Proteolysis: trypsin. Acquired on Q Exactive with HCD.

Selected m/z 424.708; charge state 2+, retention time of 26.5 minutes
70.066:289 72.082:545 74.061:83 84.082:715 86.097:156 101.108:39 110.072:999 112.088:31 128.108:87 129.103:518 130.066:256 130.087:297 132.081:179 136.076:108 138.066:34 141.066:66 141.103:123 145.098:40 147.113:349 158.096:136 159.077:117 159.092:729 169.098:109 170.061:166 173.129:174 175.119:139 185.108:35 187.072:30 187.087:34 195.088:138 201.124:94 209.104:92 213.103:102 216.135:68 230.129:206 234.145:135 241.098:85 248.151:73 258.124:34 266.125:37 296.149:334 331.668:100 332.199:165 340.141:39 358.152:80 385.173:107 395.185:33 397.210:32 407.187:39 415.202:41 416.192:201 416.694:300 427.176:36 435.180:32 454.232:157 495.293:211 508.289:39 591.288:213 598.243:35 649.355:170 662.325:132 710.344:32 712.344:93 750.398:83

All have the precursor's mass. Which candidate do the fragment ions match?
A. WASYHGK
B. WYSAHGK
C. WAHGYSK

WAHGYSK, labeled C.

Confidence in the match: 99%
Labelled peaks:
| m/z | ion |
|---|---|
| 84.08 | Imm-K-NH3 |
| 101.11 | Imm-K |
| 110.07 | Imm-H |
| 129.10 | y1-H2O |
| 130.09 | y1-NH3 |
| 136.08 | Imm-Y |
| 147.11 | y1 |
| 159.09 | Imm-W |
| 216.14 | y2-H2O |
| 230.13 | a2 |
| 234.15 | y2 |
| 258.12 | b2 |
| 266.13 | AHG internal |
| 296.15 | y5++ |
| 331.67 | y6++ |
| 358.15 | HGY internal |
| 395.19 | b3 |
| 397.21 | y3 |
| 416.19 | prec-NH3++ |
| 454.23 | y4 |
| 591.29 | y5 |
| 662.33 | y6 |